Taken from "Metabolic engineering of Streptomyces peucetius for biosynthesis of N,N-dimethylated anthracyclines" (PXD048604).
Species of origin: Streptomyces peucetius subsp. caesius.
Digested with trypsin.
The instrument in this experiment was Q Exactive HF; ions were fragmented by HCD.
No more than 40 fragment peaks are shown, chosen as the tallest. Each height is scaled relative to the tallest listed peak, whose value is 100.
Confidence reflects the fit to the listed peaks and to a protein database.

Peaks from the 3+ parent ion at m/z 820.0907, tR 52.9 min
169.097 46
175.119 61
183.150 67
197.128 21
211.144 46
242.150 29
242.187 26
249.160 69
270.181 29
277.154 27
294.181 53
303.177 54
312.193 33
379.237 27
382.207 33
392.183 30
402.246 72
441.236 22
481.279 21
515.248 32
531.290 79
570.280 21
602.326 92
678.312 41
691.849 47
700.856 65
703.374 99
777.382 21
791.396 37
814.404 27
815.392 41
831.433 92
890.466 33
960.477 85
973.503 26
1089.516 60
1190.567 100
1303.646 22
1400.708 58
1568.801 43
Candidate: YIDSAAGLVPAPLTEEQTAEVQR
Confidence in the match: 0.99
Other candidates: none found
Mods: none
Chemical formula: C107H172N28O38
Explained intensity: 88%
Bond coverage: 17 of 22
From protein: D-alanine--D-alanine ligase (ddl, A0ABY6ICB1)
Protein's organism: Streptomyces peucetius
Observed mass: 2457.250 Da
Annotation: [(169.097, "internal PA"), (175.119, "y(1)+"), (183.150, "internal PL-CO"), (197.128, "internal VP"), (211.144, "internal PL"), (242.150, "internal AGL"), (249.160, "a(2)+"), (270.181, "internal GLV"), (277.154, "b(2)+"), (294.181, "internal PLT-H2O"), (303.177, "y(2)+"), (312.193, "internal PLT"), (379.237, "internal PAPL"), (392.183, "b(3)+"), (402.246, "y(3)+"), (441.236, "internal PLTE"), (531.290, "y(4)+"), (570.280, "internal PLTEE"), (602.326, "y(5)+"), (678.312, "b(7)+"), (691.849, "y(12)-H2O++"), (700.856, "y(12)++"), (703.374, "y(6)+"), (791.396, "b(8)+"), (831.433, "y(7)+"), (890.466, "b(9)+"), (960.477, "y(8)+"), (1089.516, "y(9)+"), (1190.567, "y(10)+"), (1303.646, "y(11)+"), (1400.708, "y(12)+"), (1568.801, "y(14)+")]